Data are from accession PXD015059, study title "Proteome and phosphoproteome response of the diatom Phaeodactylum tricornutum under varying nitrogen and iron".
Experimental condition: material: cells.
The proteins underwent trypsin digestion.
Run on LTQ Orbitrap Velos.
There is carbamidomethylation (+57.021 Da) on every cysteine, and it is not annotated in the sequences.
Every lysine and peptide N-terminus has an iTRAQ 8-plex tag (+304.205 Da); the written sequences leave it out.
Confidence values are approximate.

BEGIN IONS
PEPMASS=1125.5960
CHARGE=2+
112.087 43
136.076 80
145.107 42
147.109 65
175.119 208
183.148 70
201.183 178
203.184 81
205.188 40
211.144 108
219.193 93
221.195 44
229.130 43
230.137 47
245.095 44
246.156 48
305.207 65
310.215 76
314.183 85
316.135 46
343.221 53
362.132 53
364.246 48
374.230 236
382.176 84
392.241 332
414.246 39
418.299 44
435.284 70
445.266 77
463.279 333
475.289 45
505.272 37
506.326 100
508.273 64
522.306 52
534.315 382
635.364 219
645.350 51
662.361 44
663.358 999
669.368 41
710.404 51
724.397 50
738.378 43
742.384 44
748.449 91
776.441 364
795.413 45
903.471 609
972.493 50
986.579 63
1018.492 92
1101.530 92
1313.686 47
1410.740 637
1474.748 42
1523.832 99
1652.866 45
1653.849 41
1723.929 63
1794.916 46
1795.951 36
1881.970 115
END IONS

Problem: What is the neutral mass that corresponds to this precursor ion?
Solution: 2249.177 Da. Working: subtract the proton mass 1.00728 from the m/z, then multiply by 2.

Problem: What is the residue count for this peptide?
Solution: Peptide length = 17 residues.

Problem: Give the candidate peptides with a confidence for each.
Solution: {"SAAEIPLVM[+15.9949]DYAFYIAR": 0.99}

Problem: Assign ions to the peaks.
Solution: 112.087 is immonium R-NH3, 136.076 is immonium Y, 175.119 is y1, 183.148 is int. IP-CO, 211.144 is int. IP, 229.130 is y2-NH3, 246.156 is y2, 364.246 is a1, 382.176 is int. YAF, 392.241 is b1, 435.284 is a2, 445.266 is b2-H2O, 463.279 is b2, 505.272 is y4-NH3, 506.326 is a3, 522.306 is y4, 534.315 is b3, 635.364 is a4, 645.350 is b4-H2O, 663.358 is b4, 669.368 is y5, 748.449 is a5, 776.441 is b5, 903.471 is y7, 986.579 is b7, 1018.492 is y8, 1101.530 is y9-CH4SO, 1313.686 is y11-CH4SO, 1410.740 is y12-CH4SO, 1474.748 is y12, 1652.866 is y14-CH4SO

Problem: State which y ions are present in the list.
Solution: y1, y2, y4, y5, y7, y8 and y12.